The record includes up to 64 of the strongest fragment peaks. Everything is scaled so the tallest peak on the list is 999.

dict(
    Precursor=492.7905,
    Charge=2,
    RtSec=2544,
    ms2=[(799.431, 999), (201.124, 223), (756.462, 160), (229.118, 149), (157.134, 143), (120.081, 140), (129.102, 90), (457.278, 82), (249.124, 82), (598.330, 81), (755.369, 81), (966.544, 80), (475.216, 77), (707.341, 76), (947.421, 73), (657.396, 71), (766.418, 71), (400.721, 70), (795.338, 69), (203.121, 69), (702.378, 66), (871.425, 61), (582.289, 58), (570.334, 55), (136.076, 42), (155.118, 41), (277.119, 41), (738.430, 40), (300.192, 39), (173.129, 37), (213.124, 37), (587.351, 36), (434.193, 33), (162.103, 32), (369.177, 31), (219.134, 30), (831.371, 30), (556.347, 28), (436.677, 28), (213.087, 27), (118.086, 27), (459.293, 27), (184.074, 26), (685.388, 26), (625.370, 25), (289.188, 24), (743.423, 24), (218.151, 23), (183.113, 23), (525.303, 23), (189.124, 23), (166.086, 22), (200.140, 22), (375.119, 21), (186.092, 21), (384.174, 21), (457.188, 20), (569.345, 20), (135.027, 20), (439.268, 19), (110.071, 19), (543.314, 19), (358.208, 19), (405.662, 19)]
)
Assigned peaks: 201.12 -> a2; 229.12 -> b2; 300.19 -> y3; 556.35 -> y5; 657.40 -> y6; 685.39 -> b6; 756.46 -> y7
Call: VEVTKQPAI
Confidence: near certain, 99%
PTMs: none
Chemical formula: C44H77N11O14
Theoretical neutral mass: 983.5651 Da
Mass error: +1.3 ppm
Explained intensity: 17%
Bond coverage: 4 of 8
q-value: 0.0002
Taxon: Homo sapiens
Measured neutral mass: 983.566 Da
Order not fixed by the main ion series: V1-E2, K5-Q6, P7-I9
Probably co-isolated: ALPDQGIAKA [z=2] - 218.15 -> y2; 289.19 -> y3; 459.29 -> y5; 582.29 -> b6; 587.35 -> y6; 702.38 -> y7; 799.43 -> y8

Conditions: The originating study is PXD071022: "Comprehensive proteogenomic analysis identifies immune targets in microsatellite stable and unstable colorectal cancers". Species sampled: Homo sapiens. Sample conditions: material: primary tumor tissue (large intestine); clinical group: mucinous adenocarcinoma; extract: HLA class I peptides (W6/32 immunoprecipitation). No protease digestion was performed before the peptides were measured. For these measurements the instrument was Orbitrap Ascend.